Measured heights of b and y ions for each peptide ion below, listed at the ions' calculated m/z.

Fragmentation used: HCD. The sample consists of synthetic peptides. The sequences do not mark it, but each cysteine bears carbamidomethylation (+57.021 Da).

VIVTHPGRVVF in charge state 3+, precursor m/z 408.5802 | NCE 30
166.086 41 <y1>
213.160 118 <b2>
265.155 9 <y2>
312.228 3 <b3>
324.197 10 <b6++>
337.703 84 <y6++>
406.232 326 <y7++>
430.759 18 <b8++>
456.756 115 <y8++>
480.293 28 <b9++>
506.290 184 <y9++>
520.324 7 <y4>
562.832 118 <y10++>
577.346 52 <y5>
674.398 1000 <y6>
811.457 86 <y7>
860.510 2 <b8>
912.505 78 <y8>
959.578 2 <b9>
1011.573 6 <y9>

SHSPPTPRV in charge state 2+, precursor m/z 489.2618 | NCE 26
225.098 867 <b2>
285.174 8 <y5++>
312.130 525 <b3>
333.700 102 <y6++>
371.240 17 <y3>
377.216 9 <y7++>
409.183 4 <b4>
430.722 23 <b8++>
445.746 57 <y8++>
569.341 74 <y5>
607.283 7 <b6>
666.393 1000 <y6>
753.425 760 <y7>

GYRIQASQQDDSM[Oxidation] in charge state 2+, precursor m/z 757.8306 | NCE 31
166.053 1000 <y1>
253.085 945 <y2>
368.112 167 <y3>
377.193 336 <b3>
452.735 17 <b8++>
483.139 152 <y4>
490.277 205 <b4>
516.765 25 <b9++>
611.198 183 <y5>
618.336 679 <b5>
631.792 21 <b11++>
675.308 33 <b12++>
689.373 562 <b6>
739.256 60 <y6>
776.405 370 <b7>
826.288 85 <y7>
897.325 86 <y8>
904.464 521 <b8>
1025.384 27 <y9>
1032.522 442 <b9>
1138.468 21 <y10>
1147.549 363 <b10>
1262.576 630 <b11>
1349.608 238 <b12>

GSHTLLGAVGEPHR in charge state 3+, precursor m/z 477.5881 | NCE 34
145.061 10 <b2>
156.593 9 <y2++>
175.119 234 <y1>
205.119 207 <y3++>
282.120 35 <b3>
298.151 45 <y5++>
312.178 95 <y2>
347.685 53 <y6++>
369.201 30 <b8++>
383.167 107 <b4>
409.231 806 <y3>
468.257 52 <y9++>
496.251 105 <b5>
538.273 88 <y4>
575.322 14 <y11++>
595.295 1000 <y5>
609.336 69 <b6>
666.357 149 <b7>
694.363 174 <y6>
737.394 298 <b8>
765.400 30 <y7>
822.422 74 <y8>
836.462 20 <b9>
893.484 23 <b10>
935.506 9 <y9>

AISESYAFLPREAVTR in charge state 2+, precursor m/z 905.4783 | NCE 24
175.119 547 <y1>
272.160 82 <b3>
401.203 73 <b4>
446.272 367 <y4>
705.380 1000 <y12++>
722.336 122 <b7>
813.418 149 <y14++>
828.469 154 <y7>
869.404 107 <b8>
982.488 93 <b9>
1159.658 88 <y10>
1364.684 213 <b12>
1534.790 107 <b14>
1635.838 121 <b15>

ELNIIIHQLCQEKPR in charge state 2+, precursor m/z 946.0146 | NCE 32
175.119 76 <y1>
243.134 106 <b2>
272.172 255 <y2>
357.177 709 <b3>
400.267 174 <y3>
470.261 607 <b4>
529.309 30 <y4>
583.345 324 <b5>
598.304 246 <y9++>
654.846 174 <y10++>
696.429 91 <b6>
711.388 158 <y11++>
767.930 111 <y12++>
817.398 224 <y6>
824.951 142 <y13++>
833.488 84 <b7>
881.493 71 <y14++>
930.483 344 <y7>
961.547 106 <b8>
1058.541 541 <y8>
1074.631 44 <b9>
1195.600 1000 <y9>
1234.661 43 <b10>
1308.684 766 <y10>
1421.768 355 <y11>
1491.762 43 <b12>
1534.852 32 <y12>
1619.857 68 <b13>

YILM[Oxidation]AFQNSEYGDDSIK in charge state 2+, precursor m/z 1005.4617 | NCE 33
147.113 342 <y1>
277.155 1000 <b2>
347.229 210 <y3>
390.239 619 <b3>
462.256 260 <y4>
537.274 307 <b4>
608.311 254 <b5>
634.304 857 <y6>
797.368 844 <y7>
997.481 283 <b8>
1013.442 700 <y9>
1127.485 795 <y10>
1255.544 589 <y11>
1402.612 577 <y12>
1473.649 659 <y13>

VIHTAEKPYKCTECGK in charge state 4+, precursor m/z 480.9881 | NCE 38
147.113 494 <y1>
204.134 786 <y2>
213.160 77 <b2>
350.219 199 <b3>
364.165 1000 <y3>
381.504 109 <y9+++>
441.694 155 <y7++>
451.266 106 <b4>
493.208 314 <y4>
523.226 201 <y8++>
570.264 360 <y14+++>
571.752 591 <y9++>
594.255 307 <y5>
635.800 181 <y10++>
754.286 602 <y6>
786.363 358 <y13++>
882.381 373 <y7>
1045.444 164 <y8>
1142.497 402 <y9>

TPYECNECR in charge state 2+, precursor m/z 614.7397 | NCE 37
175.119 120 <y1>
199.108 169 <b2>
335.150 269 <y2>
362.171 73 <b3>
464.192 62 <y3>
491.214 24 <b4>
515.690 20 <y7++>
564.216 188 <y8++>
578.235 151 <y4>
738.266 625 <y5>
867.308 906 <y6>
1030.372 1000 <y7>
1127.424 102 <y8>